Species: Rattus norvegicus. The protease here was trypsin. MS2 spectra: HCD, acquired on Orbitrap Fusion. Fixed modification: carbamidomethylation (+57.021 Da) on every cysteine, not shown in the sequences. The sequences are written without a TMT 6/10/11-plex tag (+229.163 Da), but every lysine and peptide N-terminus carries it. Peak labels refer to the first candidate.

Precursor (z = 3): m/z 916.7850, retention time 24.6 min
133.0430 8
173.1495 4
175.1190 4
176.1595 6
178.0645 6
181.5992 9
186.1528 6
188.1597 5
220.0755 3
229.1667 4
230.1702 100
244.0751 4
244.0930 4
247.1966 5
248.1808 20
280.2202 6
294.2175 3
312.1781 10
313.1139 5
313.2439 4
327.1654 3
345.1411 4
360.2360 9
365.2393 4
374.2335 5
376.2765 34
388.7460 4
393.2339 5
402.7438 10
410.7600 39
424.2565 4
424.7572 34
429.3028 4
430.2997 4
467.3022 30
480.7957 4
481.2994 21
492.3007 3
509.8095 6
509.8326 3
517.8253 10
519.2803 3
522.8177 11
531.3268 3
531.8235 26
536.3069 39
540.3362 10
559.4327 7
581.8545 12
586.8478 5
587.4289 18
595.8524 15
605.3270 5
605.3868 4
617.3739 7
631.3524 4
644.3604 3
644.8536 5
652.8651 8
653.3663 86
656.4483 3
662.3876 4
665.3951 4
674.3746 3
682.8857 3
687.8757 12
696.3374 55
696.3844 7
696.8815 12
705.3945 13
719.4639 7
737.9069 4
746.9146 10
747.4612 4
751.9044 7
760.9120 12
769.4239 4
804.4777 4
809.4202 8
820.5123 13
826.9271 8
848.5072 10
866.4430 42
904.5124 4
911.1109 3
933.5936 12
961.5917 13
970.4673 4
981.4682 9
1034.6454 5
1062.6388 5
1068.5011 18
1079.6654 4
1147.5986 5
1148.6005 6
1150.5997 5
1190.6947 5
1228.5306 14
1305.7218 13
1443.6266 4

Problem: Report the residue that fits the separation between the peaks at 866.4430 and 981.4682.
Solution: Here the gap is 115.0252, a match for aspartate (D) with its residue mass of 115.0269.

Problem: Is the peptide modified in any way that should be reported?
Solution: No modification to report.

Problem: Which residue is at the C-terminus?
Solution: Lysine (K).

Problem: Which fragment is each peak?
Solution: y1+ = 376.2765, y2+ = 536.3069, y3+ = 696.3374, y4+ = 809.4202, y5+ = 866.4430, y6+ = 981.4682, y7+ = 1068.5011, y8+ = 1228.5306, y10+ = 1443.6266, b1+ = 587.4289, b1++ = 294.2175, b2+ = 747.4612, b2++ = 374.2335, b3+ = 848.5072, b3++ = 424.7572, b4+ = 961.5917, b4++ = 481.2994, b5+ = 1062.6388, b5++ = 531.8235, b6+ = 1190.6947, b6++ = 595.8524, b7+ = 1305.7218, b7++ = 653.3663, b8++ = 696.8815, b9++ = 760.9120, b13++ = 970.4673, y2-NH3+ = 519.2803, b5-H2O++ = 522.8177, b6-H2O++ = 586.8478, b7-H2O++ = 644.3604, b7-NH3++ = 644.8536, b8-H2O++ = 687.8757, b9-H2O++ = 751.9044, a1+ = 559.4327, a2+ = 719.4639, a3+ = 820.5123, a4+ = 933.5936, a5+ = 1034.6454, parent-NH3+++ = 911.1109, internal QD = 244.0930, internal TQD = 345.1411, Imm-C(cam) = 133.0430, whole tag = 230.1702

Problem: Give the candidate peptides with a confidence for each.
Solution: KCTLTQDSQCSDGLCCK
Conf.: 0.99

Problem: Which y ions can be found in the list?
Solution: y1, y2, y3, y4, y5, y6, y7, y8 and y10.

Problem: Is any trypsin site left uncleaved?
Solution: 1 skipped, after K1.